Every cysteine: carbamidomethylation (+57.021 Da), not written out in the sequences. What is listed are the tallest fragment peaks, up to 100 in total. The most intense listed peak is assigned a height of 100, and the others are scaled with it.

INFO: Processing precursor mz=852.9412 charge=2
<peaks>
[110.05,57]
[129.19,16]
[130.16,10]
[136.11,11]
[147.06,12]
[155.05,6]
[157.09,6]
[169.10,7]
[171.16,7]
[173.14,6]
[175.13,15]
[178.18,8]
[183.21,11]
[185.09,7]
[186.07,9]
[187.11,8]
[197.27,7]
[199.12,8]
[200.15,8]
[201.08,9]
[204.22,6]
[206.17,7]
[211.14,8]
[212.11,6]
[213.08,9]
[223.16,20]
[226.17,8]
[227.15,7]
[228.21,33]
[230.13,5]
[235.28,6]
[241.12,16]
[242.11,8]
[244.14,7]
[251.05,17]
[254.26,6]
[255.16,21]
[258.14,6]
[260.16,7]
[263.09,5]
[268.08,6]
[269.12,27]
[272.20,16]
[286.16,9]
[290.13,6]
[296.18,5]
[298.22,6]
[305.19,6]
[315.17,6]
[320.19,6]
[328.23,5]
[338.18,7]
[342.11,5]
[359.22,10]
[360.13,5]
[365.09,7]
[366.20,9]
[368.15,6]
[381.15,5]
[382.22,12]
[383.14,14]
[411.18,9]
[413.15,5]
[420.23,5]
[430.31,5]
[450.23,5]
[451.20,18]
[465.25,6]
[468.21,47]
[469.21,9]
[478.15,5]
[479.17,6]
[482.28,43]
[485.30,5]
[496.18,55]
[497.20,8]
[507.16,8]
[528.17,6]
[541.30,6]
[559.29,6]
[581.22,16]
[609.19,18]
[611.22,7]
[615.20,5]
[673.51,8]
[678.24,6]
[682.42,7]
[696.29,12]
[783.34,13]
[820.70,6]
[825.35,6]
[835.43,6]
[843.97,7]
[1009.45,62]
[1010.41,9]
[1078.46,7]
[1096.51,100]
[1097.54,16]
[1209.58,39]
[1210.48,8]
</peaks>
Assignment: LNMHISPETAEPIPR 0.99
Modifications: none | Chemical formula: C74H121N21O23S | Monoisotopic mass: 1703.8665 Da | Precursor error: +0.8 ppm | Cleavages seen: 11 of 14 | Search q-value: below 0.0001 | Neutral mass: 1703.868 Da | Order not shown by the fragments: L1-N2, P7-E8, P12-I13
Annotation: 175.13 = y1 | 272.20 = y2 | 482.28 = y4 | 611.22 = y5 | 682.42 = y6 | 783.34 = y7 | 1009.45 = y9 | 1096.51 = y10 | 1209.58 = y11 | 228.21 = b2 | 359.22 = b3 | 496.18 = b4 | 609.19 = b5 | 696.29 = b6 | 157.09 = y1-18 | 255.16 = y2-17 | 368.15 = y3-17 | 465.25 = y4-17 | 383.14 = y7-18(2+) | 1078.46 = y10-18 | 211.14 = b2-17 | 342.11 = b3-17 | 478.15 = b4-18 | 479.17 = b4-17 | 678.24 = b6-18 | 200.15 = a2 | 468.21 = a4 | 581.22 = a5 | 843.97 = parent-18(2+) | 110.05 = Imm-H | 497.20 = b4 iso1 | 1010.41 = y9 iso1 | 1097.54 = y10 iso1 | 1210.48 = y11 iso1

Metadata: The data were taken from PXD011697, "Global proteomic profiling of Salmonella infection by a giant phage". Organism: Salmonella phage SPN3US. Experimental condition: material: cells; medium: M9CA medium with glucose. enzyme=trypsin. These spectra were measured on Orbitrap Fusion Lumos. MS2 resolution: low (0.5 m/z tolerance).